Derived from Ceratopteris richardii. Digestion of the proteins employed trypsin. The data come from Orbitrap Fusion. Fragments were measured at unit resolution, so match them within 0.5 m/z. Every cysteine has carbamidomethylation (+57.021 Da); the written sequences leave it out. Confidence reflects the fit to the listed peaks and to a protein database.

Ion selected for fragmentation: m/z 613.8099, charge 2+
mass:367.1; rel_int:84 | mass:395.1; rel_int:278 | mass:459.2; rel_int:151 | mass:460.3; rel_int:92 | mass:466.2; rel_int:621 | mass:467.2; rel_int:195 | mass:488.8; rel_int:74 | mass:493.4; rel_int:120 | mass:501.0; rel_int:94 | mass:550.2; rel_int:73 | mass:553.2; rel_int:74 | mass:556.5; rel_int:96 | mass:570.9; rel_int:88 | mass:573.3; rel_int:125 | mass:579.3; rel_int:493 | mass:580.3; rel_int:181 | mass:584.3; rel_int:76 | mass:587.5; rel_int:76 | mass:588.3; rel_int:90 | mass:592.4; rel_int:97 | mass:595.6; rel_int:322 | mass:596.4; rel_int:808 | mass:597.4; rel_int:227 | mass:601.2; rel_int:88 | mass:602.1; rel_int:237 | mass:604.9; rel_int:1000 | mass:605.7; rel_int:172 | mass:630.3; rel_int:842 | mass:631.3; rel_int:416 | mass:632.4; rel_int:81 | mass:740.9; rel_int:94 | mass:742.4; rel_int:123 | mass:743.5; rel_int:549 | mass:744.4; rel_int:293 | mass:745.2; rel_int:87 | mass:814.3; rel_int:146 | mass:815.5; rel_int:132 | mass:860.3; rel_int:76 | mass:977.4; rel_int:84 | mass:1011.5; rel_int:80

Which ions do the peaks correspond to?
395.1 [b4-H2O]; 459.2 [y5]; 466.2 [b5-H2O]; 467.2 [b5-H2O M+1]; 501.0 [y11++]; 573.3 [y6]; 579.3 [b6-H2O]; 580.3 [b6-H2O M+1]; 604.9 [prec-H2O++]; 630.3 [y7]; 631.3 [y7 M+1]; 743.5 [y8]; 744.4 [y8 M+1]; 814.3 [y9]; 977.4 [b11-H2O]

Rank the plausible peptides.
1) EPDAALGNGGLGR - 0.99

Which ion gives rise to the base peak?
The signal at m/z 604.9 corresponds to prec-H2O++, namely the whole peptide after loss of water.

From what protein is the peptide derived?
Alpha-1,4 glucan phosphorylase (KP509_11G073600, A0A8T2TR40), residues 199 to 211.